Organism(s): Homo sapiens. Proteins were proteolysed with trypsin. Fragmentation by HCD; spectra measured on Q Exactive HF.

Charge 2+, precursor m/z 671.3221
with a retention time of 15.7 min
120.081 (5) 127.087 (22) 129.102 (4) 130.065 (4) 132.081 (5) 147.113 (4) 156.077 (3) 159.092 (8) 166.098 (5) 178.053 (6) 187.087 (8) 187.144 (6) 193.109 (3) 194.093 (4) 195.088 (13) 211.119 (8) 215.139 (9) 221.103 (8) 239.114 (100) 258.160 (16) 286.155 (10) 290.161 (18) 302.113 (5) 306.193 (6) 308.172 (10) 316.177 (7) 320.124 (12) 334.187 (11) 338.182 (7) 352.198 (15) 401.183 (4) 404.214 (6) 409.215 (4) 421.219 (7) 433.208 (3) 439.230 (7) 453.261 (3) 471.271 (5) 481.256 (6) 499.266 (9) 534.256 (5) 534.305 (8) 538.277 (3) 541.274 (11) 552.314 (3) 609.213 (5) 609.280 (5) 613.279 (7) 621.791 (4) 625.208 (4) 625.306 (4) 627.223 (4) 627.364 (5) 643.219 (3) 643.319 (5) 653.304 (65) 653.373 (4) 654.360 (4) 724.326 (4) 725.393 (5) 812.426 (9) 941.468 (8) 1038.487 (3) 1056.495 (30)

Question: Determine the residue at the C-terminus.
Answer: Lysine (K)

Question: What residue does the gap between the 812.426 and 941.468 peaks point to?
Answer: Subtraction gives 129.042, which matches the residue mass of glutamate (E) (129.043).

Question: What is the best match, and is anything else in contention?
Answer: VWDESALHAGEK (prob. 90%)

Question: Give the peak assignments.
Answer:
y10: 1056.50
a2: 258.16
y5: 541.27
b2: 286.16
y8: 812.43
imm. W: 159.09
y9: 941.47
y11-NH3²⁺: 613.28
y4: 404.21
y7: 725.39
y1-H2O: 129.10
y6: 654.36
b3: 401.18
y1: 147.11
y11²⁺: 621.79
y10-H2O: 1038.49

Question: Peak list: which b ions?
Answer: b2 and b3.

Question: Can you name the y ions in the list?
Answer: y1, y4, y5, y6, y7, y8, y9, y10 and y11.

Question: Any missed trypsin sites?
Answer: Missed cleavages: none.

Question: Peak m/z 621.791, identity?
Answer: Assignment for m/z 621.791: y11²⁺, i.e. the last 11 residues (WDESALHAGEK), charge 2+.